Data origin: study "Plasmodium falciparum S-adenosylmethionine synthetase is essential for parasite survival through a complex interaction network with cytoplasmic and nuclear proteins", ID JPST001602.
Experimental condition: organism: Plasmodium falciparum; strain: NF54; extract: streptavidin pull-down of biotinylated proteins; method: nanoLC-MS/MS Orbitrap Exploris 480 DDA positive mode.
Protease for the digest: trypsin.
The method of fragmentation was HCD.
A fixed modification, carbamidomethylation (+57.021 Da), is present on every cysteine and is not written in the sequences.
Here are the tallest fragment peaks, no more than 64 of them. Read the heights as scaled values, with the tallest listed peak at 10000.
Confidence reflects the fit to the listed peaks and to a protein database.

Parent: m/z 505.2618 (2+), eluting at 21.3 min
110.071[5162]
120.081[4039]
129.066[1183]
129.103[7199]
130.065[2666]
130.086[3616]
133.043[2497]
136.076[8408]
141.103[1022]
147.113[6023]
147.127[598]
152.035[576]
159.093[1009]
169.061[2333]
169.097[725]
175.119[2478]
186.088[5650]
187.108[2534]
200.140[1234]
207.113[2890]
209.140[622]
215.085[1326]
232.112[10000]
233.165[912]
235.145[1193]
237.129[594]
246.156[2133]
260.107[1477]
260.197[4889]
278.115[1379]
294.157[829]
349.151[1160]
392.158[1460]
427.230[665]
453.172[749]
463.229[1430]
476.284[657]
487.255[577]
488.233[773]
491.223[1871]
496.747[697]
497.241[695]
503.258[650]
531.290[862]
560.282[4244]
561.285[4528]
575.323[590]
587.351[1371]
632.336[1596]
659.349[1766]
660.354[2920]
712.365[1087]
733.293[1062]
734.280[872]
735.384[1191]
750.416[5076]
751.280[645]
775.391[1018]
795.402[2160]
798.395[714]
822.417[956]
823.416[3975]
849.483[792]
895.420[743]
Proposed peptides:
  CVYNNVIK (firm, 99%)
Elemental formula: C44H72N12O13S | Matched intensity: 41% | Bonds covered: 5 of 7 | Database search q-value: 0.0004 | Measured neutral mass: 1008.509 Da | Order not shown by the fragments: N4-V6
Ion assignments:
147.113	y1
260.197	y2
587.351	y5
750.416	y6
849.483	y7
260.107	b2
129.103	y1-H2O
130.086	y1-NH3
733.293	b6-NH3
133.043	a1
232.112	a2
496.747	parent-NH3^2
392.158	int(YNN)
491.223	int(VYNN)
136.076	immonium Y